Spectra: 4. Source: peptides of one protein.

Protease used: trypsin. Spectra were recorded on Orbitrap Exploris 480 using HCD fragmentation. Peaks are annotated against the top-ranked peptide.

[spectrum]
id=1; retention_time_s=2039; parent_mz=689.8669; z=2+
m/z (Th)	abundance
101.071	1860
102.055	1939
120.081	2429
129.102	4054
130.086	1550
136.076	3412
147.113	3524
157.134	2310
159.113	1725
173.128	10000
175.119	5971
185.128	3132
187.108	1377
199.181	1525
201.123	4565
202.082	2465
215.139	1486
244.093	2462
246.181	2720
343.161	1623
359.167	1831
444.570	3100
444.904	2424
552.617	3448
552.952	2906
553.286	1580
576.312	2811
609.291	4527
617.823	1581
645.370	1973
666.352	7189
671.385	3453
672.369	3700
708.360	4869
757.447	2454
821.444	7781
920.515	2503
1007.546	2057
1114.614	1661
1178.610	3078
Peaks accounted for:
147.113 → y1
246.181 → y2
609.291 → y5
708.360 → y6
821.444 → y7
920.515 → y8
1007.546 → y9
1178.610 → y11
201.123 → b2
129.102 → y1-H2O
130.086 → y1-NH3
757.447 → y7-CH4SO
1114.614 → y11-CH4SO
173.128 → a2
159.113 → internal SV-CO
187.108 → internal SV
202.082 → internal NS
102.055 → imm(E)
Candidate: SLGNSVLVSEM[Oxidation]VK
Certainty: high

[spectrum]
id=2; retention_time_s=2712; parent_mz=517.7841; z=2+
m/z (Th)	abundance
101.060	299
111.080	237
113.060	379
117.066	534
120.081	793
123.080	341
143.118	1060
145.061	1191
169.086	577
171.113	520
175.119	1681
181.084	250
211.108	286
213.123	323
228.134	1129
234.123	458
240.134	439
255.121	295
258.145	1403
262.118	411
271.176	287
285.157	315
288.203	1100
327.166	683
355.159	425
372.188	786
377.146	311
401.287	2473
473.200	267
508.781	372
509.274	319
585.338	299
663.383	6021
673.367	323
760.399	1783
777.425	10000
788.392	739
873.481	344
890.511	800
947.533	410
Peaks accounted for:
175.119 → y1
288.203 → y2
401.287 → y3
663.383 → y5
777.425 → y6
890.511 → y7
947.533 → y8
145.061 → b2
258.145 → b3
372.188 → b4
271.176 → y2-NH3
760.399 → y6-NH3
873.481 → y7-NH3
240.134 → b3-H2O
355.159 → b4-NH3
117.066 → a2
508.781 → prec-H2O²⁺
509.274 → prec-NH3²⁺
143.118 → internal GL-CO
171.113 → internal GL
228.134 → internal LN
234.123 → internal NF-CO
262.118 → internal NF
285.157 → internal GLN
377.146 → internal NFD
120.081 → imm(F)
Candidate: SGLNFDILR
Certainty: high

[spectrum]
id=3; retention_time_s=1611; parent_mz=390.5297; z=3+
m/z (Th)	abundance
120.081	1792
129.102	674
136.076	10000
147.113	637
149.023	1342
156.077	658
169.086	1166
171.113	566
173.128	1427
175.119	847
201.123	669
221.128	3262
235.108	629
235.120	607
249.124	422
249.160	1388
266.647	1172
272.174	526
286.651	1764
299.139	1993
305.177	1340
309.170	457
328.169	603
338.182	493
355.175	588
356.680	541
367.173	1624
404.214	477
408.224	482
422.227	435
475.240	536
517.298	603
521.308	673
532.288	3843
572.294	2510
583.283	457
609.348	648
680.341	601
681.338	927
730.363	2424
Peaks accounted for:
175.119 → y1
338.182 → y2
475.240 → y3
572.294 → y4
286.651 → y4²⁺
730.363 → y6
422.227 → y7²⁺
328.169 → y5-H2O²⁺
356.680 → y6-H2O²⁺
299.139 → a2
171.113 → internal LG
235.120 → internal PH
136.076 → imm(Y)
Candidate: YYLGTPHYR
Certainty: fairly high
Alternative assignments: YYLSAPHYR [very low]
More than one sequence is compatible with the scan.

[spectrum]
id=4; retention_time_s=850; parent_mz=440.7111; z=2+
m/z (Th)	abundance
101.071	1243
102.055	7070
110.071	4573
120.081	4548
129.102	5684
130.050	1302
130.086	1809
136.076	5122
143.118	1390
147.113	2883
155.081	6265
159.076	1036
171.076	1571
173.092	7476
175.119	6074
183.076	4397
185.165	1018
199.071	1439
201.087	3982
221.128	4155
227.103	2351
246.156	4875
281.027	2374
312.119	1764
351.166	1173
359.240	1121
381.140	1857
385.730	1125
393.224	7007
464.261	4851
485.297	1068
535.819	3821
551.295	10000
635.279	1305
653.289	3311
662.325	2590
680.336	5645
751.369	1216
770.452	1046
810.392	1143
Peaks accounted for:
175.119 → y1
246.156 → y2
393.224 → y3
464.261 → y4
551.295 → y5
680.336 → y6
751.369 → y7
201.087 → b2
662.325 → y6-H2O
183.076 → b2-H2O
312.119 → b3-H2O
102.055 → a1
173.092 → a2
159.076 → internal SA
120.081 → imm(F)
Candidate: EAESAFAR
Certainty: high

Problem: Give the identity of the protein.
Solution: Cysteine--tRNA ligase (cysS, A0AB37XHY6, Streptomyces albidoflavus).

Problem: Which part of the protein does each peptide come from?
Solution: SGLNFDILR (44-52), SLGNSVLVSEMVK (268-280), YYLGTPHYR (289-297), EAESAFAR (309-316).

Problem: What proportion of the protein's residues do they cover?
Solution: Coverage = 39/466 residues = 8%.